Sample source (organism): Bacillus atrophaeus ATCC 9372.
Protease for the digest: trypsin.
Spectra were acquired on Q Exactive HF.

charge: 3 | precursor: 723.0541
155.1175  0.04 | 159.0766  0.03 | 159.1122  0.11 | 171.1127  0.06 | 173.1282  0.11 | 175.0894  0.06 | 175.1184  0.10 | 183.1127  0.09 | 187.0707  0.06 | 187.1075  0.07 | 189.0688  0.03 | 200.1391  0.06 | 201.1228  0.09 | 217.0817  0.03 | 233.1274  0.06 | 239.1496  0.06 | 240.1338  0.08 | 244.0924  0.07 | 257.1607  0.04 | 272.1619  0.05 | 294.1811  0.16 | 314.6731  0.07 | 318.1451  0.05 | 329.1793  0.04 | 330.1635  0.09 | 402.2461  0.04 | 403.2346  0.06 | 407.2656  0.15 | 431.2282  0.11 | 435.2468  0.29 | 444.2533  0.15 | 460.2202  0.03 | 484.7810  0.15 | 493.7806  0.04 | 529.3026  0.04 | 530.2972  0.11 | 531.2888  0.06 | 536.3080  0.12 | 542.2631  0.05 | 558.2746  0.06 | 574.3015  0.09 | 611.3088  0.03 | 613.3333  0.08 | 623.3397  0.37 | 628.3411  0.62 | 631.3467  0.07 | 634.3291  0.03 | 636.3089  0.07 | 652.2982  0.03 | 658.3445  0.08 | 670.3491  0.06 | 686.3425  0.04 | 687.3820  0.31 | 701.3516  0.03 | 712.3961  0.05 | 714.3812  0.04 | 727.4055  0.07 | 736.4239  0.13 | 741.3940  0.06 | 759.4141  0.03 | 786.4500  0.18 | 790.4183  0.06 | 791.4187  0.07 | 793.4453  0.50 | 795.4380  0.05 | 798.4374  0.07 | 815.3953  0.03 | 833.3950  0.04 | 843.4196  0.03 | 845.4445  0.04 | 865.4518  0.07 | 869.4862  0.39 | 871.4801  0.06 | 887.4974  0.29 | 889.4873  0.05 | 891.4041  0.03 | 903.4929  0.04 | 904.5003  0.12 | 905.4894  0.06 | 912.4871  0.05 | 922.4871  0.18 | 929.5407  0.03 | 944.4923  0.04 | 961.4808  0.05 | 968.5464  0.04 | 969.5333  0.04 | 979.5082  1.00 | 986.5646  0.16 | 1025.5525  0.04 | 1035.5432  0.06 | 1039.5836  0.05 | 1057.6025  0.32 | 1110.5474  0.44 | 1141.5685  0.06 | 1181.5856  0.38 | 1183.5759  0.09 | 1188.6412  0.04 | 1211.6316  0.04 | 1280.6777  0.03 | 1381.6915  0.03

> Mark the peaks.
294.1811 is y(2), 407.2656 is y(3), 536.3080 is y(4), 623.3397 is y(5), 736.4239 is y(6), 793.4453 is y(7), 922.4871 is y(8), 979.5082 is y(9), 1110.5474 is y(10), 1181.5856 is y(11), 1381.6915 is y(13), 257.1607 is b(2), 574.3015 is b(5), 687.3820 is b(6), 786.4500 is b(7), 887.4974 is b(8), 444.2533 is b(8)++, 986.5646 is b(9), 1057.6025 is b(10), 529.3026 is b(10)++, 1188.6412 is b(11), 239.1496 is b(2)-H2O, 240.1338 is b(2)-NH3, 670.3491 is b(6)-NH3, 869.4862 is b(8)-H2O, 435.2468 is b(8)-H2O++, 968.5464 is b(9)-H2O, 969.5333 is b(9)-NH3, 484.7810 is b(9)-H2O++, 1039.5836 is b(10)-H2O, 159.0766 is int GE-CO, 171.1127 is int GI, 173.1282 is int VT-CO, 183.1127 is int VT-H2O, 187.0707 is int GE, 189.0688 is int MG, 201.1228 is int VT, 217.0817 is int SE, 244.0924 is int GEG, 272.1619 is int TVA, 318.1451 is int PYG, 330.1635 is int ISE, 431.2282 is int PYGI, 530.2972 is int PYGIV, 631.3467 is int PYGIVT

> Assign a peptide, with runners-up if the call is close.
KQPYGIVTVAMGEGISELFK (confident)

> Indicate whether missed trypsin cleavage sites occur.
Uncut after K1; total 1.

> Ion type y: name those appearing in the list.
y2, y3, y4, y5, y6, y7, y8, y9, y10, y11 and y13.